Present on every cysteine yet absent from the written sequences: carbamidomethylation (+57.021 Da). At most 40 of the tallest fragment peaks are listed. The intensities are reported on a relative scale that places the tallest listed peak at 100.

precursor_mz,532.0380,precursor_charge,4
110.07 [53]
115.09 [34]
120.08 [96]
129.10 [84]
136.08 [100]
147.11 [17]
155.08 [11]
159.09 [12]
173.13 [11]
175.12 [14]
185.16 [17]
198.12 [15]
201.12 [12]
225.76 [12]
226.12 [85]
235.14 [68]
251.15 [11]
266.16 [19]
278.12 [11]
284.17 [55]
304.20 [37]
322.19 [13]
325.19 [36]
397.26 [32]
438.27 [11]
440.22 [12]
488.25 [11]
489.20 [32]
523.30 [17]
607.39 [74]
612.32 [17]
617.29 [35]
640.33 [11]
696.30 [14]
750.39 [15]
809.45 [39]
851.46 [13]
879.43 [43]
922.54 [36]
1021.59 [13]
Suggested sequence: YVKPDFEPQVISDPLLHK
Match confidence: firm
Alternative assignments: nothing close
Precursor mass error: -1.2 ppm
Explained intensity: 83%
Bonds covered: 9 of 17
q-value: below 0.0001
Identified fragments:
110.07 [53] (imm. H)
115.09 [34] (n/a)
120.08 [96] (imm. F)
129.10 [84] (y1-H2O)
136.08 [100] (imm. Y)
147.11 [17] (y1)
155.08 [11] (n/a)
159.09 [12] (n/a)
173.13 [11] (internal-IS-CO)
175.12 [14] (n/a)
185.16 [17] (n/a)
198.12 [15] (internal-PQ-CO)
201.12 [12] (internal-IS)
225.76 [12] (n/a)
226.12 [85] (internal-PQ)
235.14 [68] (a2)
251.15 [11] (internal-LH)
266.16 [19] (y2-H2O)
278.12 [11] (n/a)
284.17 [55] (y2)
304.20 [37] (y5^2+)
322.19 [13] (n/a)
325.19 [36] (internal-PQV)
397.26 [32] (y3)
438.27 [11] (internal-PQVI)
440.22 [12] (b7^2+)
488.25 [11] (internal-KPDF)
489.20 [32] (internal-PDFE)
523.30 [17] (n/a)
607.39 [74] (y5)
612.32 [17] (n/a)
617.29 [35] (n/a)
640.33 [11] (internal-PQVISD)
696.30 [14] (n/a)
750.39 [15] (b6)
809.45 [39] (y7)
851.46 [13] (n/a)
879.43 [43] (b7)
922.54 [36] (y8)
1021.59 [13] (y9)

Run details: Organism(s): Solanum lycopersicum. Conditions of this sample: strain: Micro-Tom; material: stamens from 10 mm floral buds. Cleavage enzyme: trypsin. MS used: Q Exactive.